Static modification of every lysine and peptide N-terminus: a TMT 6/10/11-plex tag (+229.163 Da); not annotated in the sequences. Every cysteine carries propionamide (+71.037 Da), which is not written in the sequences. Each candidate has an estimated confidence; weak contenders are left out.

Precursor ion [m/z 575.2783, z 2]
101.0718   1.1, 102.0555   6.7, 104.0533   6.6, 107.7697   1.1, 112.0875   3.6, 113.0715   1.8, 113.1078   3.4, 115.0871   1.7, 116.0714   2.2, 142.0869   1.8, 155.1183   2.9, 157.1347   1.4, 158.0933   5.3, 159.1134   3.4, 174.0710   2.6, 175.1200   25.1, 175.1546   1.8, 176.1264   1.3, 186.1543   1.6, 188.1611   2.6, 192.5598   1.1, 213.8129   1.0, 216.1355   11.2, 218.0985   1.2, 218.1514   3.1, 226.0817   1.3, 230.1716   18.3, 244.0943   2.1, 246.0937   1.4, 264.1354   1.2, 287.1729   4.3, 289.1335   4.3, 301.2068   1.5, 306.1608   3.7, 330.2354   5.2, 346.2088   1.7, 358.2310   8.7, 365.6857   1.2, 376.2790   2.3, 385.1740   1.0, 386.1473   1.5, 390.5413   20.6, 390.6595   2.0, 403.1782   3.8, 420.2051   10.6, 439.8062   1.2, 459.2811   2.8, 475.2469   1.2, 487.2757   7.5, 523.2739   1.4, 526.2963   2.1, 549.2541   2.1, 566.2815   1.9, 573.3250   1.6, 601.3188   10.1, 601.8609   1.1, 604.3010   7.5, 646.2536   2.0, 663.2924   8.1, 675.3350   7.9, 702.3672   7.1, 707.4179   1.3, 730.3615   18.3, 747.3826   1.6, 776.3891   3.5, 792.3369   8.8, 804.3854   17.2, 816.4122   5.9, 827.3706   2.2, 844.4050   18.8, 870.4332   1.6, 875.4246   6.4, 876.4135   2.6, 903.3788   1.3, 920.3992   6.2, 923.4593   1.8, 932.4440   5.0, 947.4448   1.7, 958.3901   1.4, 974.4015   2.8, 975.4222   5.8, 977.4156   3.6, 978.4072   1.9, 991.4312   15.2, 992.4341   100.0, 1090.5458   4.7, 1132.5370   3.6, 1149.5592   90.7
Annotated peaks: 175.1200 -> y1, 306.1608 -> y2, 420.2051 -> y3, 549.2541 -> y4, 663.2924 -> y5, 792.3369 -> y6, 358.2310 -> b1, 487.2757 -> b2, 601.3188 -> b3, 730.3615 -> b4, 844.4050 -> b5, 158.0933 -> y1-NH3, 289.1335 -> y2-NH3, 403.1782 -> y3-NH3, 827.3706 -> b5-NH3, 330.2354 -> a1, 459.2811 -> a2, 573.3250 -> a3, 702.3672 -> a4, 816.4122 -> a5, 566.2815 -> prec-H2O^2+, 1149.5592 -> prec, 101.0718 -> Imm-Q, 102.0555 -> Imm-E, 104.0533 -> Imm-M, 112.0875 -> Imm-R-NH3, 230.1716 -> intact tag
First choice: QENENMR, probability 99%
Formula: C42[13C]4H77N14[15N]O17S | Theoretical neutral mass: 1148.5447 Da | Precursor error: -2.3 ppm | Share of listed intensity explained: 49% | Bond coverage: 6 of 6 | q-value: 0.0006 | Protein: Disheveled-associated activator of morphogenesis 1 (Daam1, Q8BPM0) | Organism: Mus musculus | Precursor neutral mass: 1148.542 Da | Residues the ladder does not order: none

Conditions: Taxonomy: Mus musculus. Sample conditions: material: brain myelin; mixed conditions: wild type and FA2H knockout at 6, 13 and 17 months. enzyme=trypsin. The experiment used LTQ Orbitrap Velos as its mass spectrometer. Processing: isotope clusters collapsed and converted to charge 1; other peaks left as measured.